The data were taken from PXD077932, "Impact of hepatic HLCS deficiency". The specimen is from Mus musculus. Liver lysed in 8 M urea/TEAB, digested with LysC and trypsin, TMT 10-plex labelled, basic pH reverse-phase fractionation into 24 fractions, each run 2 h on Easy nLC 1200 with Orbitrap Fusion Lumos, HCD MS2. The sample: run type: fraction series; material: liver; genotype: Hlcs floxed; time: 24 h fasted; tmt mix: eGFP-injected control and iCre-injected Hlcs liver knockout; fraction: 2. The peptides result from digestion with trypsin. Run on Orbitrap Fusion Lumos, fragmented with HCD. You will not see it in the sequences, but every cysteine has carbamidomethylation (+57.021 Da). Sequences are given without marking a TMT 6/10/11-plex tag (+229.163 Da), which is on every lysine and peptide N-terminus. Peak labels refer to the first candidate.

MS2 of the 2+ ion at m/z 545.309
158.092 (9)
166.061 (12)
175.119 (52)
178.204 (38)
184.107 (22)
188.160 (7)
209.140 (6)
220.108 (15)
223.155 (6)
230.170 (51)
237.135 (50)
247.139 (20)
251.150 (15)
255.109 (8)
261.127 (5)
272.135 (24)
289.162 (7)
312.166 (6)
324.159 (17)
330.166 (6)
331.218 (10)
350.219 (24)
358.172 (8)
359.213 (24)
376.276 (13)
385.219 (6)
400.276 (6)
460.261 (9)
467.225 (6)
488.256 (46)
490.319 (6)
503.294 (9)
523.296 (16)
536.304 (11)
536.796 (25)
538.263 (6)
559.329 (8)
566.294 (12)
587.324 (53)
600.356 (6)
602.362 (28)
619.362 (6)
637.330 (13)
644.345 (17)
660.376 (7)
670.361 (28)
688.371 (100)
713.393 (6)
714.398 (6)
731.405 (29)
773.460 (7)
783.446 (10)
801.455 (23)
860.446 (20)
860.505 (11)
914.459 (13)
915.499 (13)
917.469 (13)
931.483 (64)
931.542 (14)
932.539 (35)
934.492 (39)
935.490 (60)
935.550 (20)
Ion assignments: 158.09 = y1-NH3, 175.12 = y1, 230.17 = tag ion, 272.14 = y2-NH3, 289.16 = y2, 330.17 = internal-EVT, 331.22 = a1, 359.21 = b1, 385.22 = y3-NH3, 460.26 = a2, 488.26 = b2, 503.29 = y4, 536.30 = precursor-H2O^2+, 536.80 = precursor-NH3^2+, 559.33 = a3, 587.32 = b3, 602.36 = y5, 660.38 = a4, 670.36 = b4-H2O, 688.37 = b4, 713.39 = y6-H2O, 731.41 = y6, 773.46 = a5, 783.45 = b5-H2O, 801.46 = b5, 915.50 = b6
Suggested sequence: EEVTINR [0.99]
Chemical formula: C43[13C]4H81N12[15N]O16
Monoisotopic mass: 1088.6029 Da
Precursor neutral mass: 1088.603 Da
Residues whose order the peaks leave open: none